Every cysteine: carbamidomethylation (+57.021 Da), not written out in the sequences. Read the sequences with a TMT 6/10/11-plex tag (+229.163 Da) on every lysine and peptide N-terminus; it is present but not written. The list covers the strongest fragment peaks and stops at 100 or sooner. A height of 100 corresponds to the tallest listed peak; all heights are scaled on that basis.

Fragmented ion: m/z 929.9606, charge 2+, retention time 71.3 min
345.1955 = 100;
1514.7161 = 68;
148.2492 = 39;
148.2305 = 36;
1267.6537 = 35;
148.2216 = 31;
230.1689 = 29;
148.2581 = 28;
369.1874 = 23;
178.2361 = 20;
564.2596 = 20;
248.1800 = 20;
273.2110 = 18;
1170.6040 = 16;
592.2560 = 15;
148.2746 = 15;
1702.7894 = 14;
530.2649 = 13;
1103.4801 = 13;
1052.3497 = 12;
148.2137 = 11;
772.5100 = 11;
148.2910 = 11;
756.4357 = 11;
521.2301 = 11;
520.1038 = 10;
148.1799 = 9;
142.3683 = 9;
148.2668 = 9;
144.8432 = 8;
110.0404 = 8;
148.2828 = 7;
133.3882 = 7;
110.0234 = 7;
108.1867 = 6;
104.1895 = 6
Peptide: N[Deamidated]SCPPTSELLGSPNR
How sure: 80%
Labelled peaks: {"230.17": "cleaved tag", "345.20": "b1", "369.19": "y3-17", "530.26": "y5", "564.26": "a3", "592.26": "b3", "756.44": "y7", "1103.48": "b8", "1170.60": "y11", "1267.65": "y12", "1514.72": "y14"}

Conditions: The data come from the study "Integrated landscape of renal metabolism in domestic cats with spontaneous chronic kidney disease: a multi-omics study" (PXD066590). The sample was prepared from Felis catus. Experimental condition: material: kidney cortex. The proteins had been digested by trypsin. Spectrometer: Orbitrap Fusion Lumos.